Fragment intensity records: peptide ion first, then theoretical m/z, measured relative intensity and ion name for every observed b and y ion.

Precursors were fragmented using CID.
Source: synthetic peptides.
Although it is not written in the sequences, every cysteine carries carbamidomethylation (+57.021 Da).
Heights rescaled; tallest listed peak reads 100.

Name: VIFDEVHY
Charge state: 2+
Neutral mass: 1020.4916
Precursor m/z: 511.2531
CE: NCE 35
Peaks
1) 922.430 / 2 = y7
2) 809.346 / 100 = y6
3) 703.366 / 1 = b6
4) 662.278 / 10 = y5
5) 604.298 / 1 = b5
6) 547.251 / 3 = y4
7) 475.255 / 2 = b4
8) 461.719 / 1 = y7++
9) 420.716 / 1 = b7++
10) 418.208 / 3 = y3
11) 405.177 / 6 = y6++
12) 360.228 / 3 = b3
13) 319.140 / 3 = y2
14) 213.160 / 24 = b2

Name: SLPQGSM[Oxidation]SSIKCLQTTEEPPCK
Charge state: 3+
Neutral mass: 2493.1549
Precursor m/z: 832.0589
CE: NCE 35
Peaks
1) 1174.532 / 17 = b21++
2) 1147.527 / 100 = y20++
3) 1099.000 / 8 = y19++
4) 1089.488 / 17 = y9
5) 1034.971 / 17 = y18++
6) 997.464 / 75 = b18++
7) 962.944 / 17 = y16++
8) 961.430 / 25 = y8
9) 932.943 / 8 = b17++
10) 860.382 / 17 = y7
11) 817.897 / 33 = b15++
12) 804.356 / 25 = b8
13) 802.395 / 17 = y13++
14) 767.374 / 25 = b14++
15) 759.334 / 100 = y6
16) 745.853 / 17 = y12++
17) 703.344 / 17 = b13++
18) 630.292 / 8 = y5
19) 501.249 / 50 = y4

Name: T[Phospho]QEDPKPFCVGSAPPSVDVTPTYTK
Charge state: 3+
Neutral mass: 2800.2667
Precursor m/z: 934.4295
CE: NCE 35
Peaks
1) 1497.608 / 15 = b13
2) 1304.673 / 24 = y12
3) 1207.620 / 5 = y11
4) 1124.570 / 4 = y21++
5) 1110.568 / 1 = y10
6) 1096.982 / 1 = b20++
7) 1046.458 / 2 = b19++
8) 1023.418 / 2 = b8
9) 924.467 / 3 = y8
10) 889.935 / 3 = y17++
11) 876.350 / 3 = b7
12) 809.440 / 2 = y7
13) 797.834 / 1 = b14++
14) 760.386 / 1 = y15++
15) 749.308 / 6 = b13++
16) 731.875 / 1 = y14++
17) 710.372 / 3 = y6
18) 688.359 / 3 = y13++
19) 652.840 / 100 = y12++
20) 609.324 / 5 = y5
21) 604.314 / 2 = y11++
22) 592.228 / 1 = b9++

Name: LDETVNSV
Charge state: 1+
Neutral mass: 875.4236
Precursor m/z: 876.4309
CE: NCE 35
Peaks
1) 759.352 / 71 = b7
2) 672.320 / 49 = b6
3) 648.320 / 10 = y6
4) 558.277 / 100 = b5
5) 519.277 / 10 = y5
6) 459.209 / 12 = b4
7) 418.230 / 7 = y4
8) 358.161 / 10 = b3
9) 319.161 / 3 = y3

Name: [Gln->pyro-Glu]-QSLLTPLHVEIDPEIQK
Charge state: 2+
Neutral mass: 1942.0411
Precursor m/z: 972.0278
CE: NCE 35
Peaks
1) 1796.943 / 3 = b16
2) 1668.884 / 8 = b15
3) 1555.800 / 8 = b14
4) 1518.816 / 2 = y13
5) 1417.769 / 31 = y12
6) 1329.705 / 81 = b12
7) 1320.716 / 2 = y11
8) 1214.678 / 14 = b11
9) 1207.632 / 16 = y10
10) 1101.594 / 11 = b10
11) 1070.573 / 19 = y9
12) 972.551 / 7 = b9
13) 971.504 / 2 = y8
14) 873.483 / 21 = b8
15) 842.462 / 6 = y7
16) 759.912 / 9 = y13++
17) 736.424 / 2 = b7
18) 729.378 / 8 = y6
19) 709.388 / 13 = y12++
20) 614.351 / 100 = y5
21) 526.287 / 12 = b5
22) 517.298 / 1 = y4
23) 486.256 / 3 = y8++
24) 425.239 / 2 = b4
25) 388.255 / 9 = y3

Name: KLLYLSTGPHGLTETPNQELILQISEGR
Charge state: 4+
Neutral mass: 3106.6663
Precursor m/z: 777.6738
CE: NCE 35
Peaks
1) 1330.737 / 2 = b24++
2) 1274.194 / 16 = b23++
3) 1210.165 / 13 = b22++
4) 1157.652 / 2 = y10
5) 1153.623 / 37 = b21++
6) 1145.095 / 2 = y21++
7) 1097.081 / 48 = b20++
8) 1040.539 / 35 = b19++
9) 1028.610 / 6 = y9
10) 978.525 / 5 = b27+++
11) 976.018 / 9 = b18++
12) 959.518 / 13 = b26+++
13) 918.475 / 2 = y25+++
14) 916.504 / 60 = b25+++
15) 915.526 / 16 = y8
16) 914.476 / 1 = y16++
17) 911.989 / 7 = b17++
18) 887.493 / 100 = b24+++
19) 876.519 / 1 = b8
20) 863.952 / 1 = y15++
21) 849.799 / 5 = b23+++
22) 819.497 / 1 = b7
23) 806.441 / 35 = b15++
24) 802.442 / 33 = y7
25) 797.415 / 8 = y22+++
26) 769.418 / 6 = b21+++
27) 763.733 / 17 = y21+++
28) 755.917 / 12 = b14++
29) 748.907 / 4 = y13++
30) 731.723 / 32 = b20+++
31) 694.029 / 61 = b19+++
32) 691.396 / 3 = b13++
33) 689.358 / 39 = y6
34) 651.014 / 13 = b18+++
35) 643.359 / 1 = y11++
36) 640.872 / 2 = b12++
37) 631.418 / 2 = b5
38) 570.314 / 1 = b16+++
39) 561.299 / 26 = y5
40) 518.334 / 1 = b4
41) 514.809 / 2 = y9++
42) 448.215 / 35 = y4
43) 401.725 / 2 = y7++
44) 361.183 / 22 = y3
45) 355.270 / 2 = b3
46) 242.186 / 1 = b2
47) 232.140 / 6 = y2

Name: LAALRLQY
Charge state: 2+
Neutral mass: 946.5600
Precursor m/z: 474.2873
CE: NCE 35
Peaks
1) 834.483 / 12 = y7
2) 766.493 / 55 = b7
3) 763.446 / 100 = y6
4) 692.409 / 21 = y5
5) 638.435 / 12 = b6
6) 579.325 / 25 = y4
7) 525.351 / 16 = b5
8) 423.224 / 17 = y3
9) 417.745 / 2 = y7++
10) 383.750 / 51 = b7++
11) 382.227 / 19 = y6++
12) 369.250 / 13 = b4
13) 310.140 / 5 = y2
14) 256.166 / 15 = b3
15) 185.128 / 36 = b2
16) 182.081 / 27 = y1

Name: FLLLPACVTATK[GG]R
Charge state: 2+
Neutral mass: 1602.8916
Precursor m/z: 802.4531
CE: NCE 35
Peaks
1) 1429.787 / 1 = b12
2) 1343.746 / 2 = y11
3) 1230.662 / 5 = y10
4) 1117.578 / 100 = y9
5) 1020.526 / 3 = y8
6) 1015.565 / 1 = b9
7) 949.488 / 4 = y7
8) 914.517 / 2 = b8
9) 789.458 / 4 = y6
10) 728.919 / 1 = y12++
11) 690.389 / 9 = y5
12) 672.377 / 6 = y11++
13) 655.418 / 3 = b6
14) 615.835 / 19 = y10++
15) 589.342 / 4 = y4
16) 584.381 / 1 = b5
17) 559.293 / 20 = y9++
18) 518.305 / 3 = y3
19) 487.328 / 7 = b4
20) 417.257 / 1 = y2
21) 374.244 / 25 = b3
22) 261.160 / 11 = b2

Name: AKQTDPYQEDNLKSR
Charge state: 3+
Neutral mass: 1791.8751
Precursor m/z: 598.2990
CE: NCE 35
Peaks
1) 1249.617 / 3 = y10
2) 1176.517 / 5 = b10
3) 1061.490 / 2 = b9
4) 989.501 / 15 = y8
5) 932.447 / 25 = b8
6) 861.442 / 50 = y7
7) 809.889 / 9 = b14++
8) 804.389 / 27 = b7
9) 797.379 / 36 = y13++
10) 766.373 / 33 = b13++
11) 733.350 / 38 = y12++
12) 732.400 / 40 = y6
13) 702.326 / 14 = b12++
14) 682.826 / 25 = y11++
15) 645.784 / 26 = b11++
16) 641.325 / 9 = b6
17) 625.312 / 100 = y10++
18) 617.373 / 32 = y5
19) 576.786 / 57 = y9++
20) 544.273 / 84 = b5
21) 531.249 / 17 = b9++
22) 503.330 / 12 = y4
23) 495.254 / 12 = y8++
24) 466.727 / 28 = b8++
25) 431.225 / 10 = y7++
26) 429.246 / 15 = b4
27) 402.698 / 8 = b7++
28) 390.246 / 12 = y3
29) 366.704 / 6 = y6++
30) 328.198 / 8 = b3
31) 321.166 / 2 = b6++
32) 309.190 / 10 = y5++
33) 262.151 / 26 = y2
34) 252.169 / 2 = y4++
35) 215.126 / 2 = b4++
36) 200.139 / 8 = b2
37) 195.627 / 3 = y3++
38) 175.119 / 3 = y1

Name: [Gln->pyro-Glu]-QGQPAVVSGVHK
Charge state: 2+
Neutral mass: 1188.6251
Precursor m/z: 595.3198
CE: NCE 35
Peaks
1) 1043.527 / 18 = b11
2) 906.468 / 3 = b10
3) 893.520 / 27 = y9
4) 807.400 / 1 = b9
5) 796.468 / 9 = y8
6) 750.378 / 2 = b8
7) 725.430 / 37 = y7
8) 663.346 / 15 = b7
9) 626.362 / 100 = y6
10) 564.278 / 55 = b6
11) 539.804 / 1 = y11++
12) 527.294 / 57 = y5
13) 522.267 / 2 = b11++
14) 465.209 / 71 = b5
15) 447.264 / 57 = y9++
16) 440.262 / 12 = y4
17) 398.737 / 2 = y8++
18) 394.172 / 25 = b4
19) 383.240 / 3 = y3
20) 297.119 / 22 = b3
21) 284.172 / 9 = y2
22) 169.061 / 1 = b2

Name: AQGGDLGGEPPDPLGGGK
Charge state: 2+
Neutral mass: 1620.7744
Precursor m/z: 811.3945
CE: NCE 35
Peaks
1) 1422.686 / 3 = y16
2) 1304.612 / 3 = b14
3) 1193.616 / 5 = y13
4) 1094.475 / 13 = b12
5) 1080.532 / 18 = y12
6) 1023.511 / 7 = y11
7) 966.489 / 4 = y10
8) 837.446 / 100 = y9
9) 785.342 / 52 = b9
10) 740.394 / 2 = y8
11) 711.847 / 5 = y16++
12) 656.300 / 2 = b8
13) 654.825 / 1 = y14++
14) 643.341 / 2 = y7
15) 599.278 / 2 = b7
16) 542.257 / 3 = b6
17) 528.314 / 21 = y6
18) 429.173 / 3 = b5
19) 318.177 / 2 = y4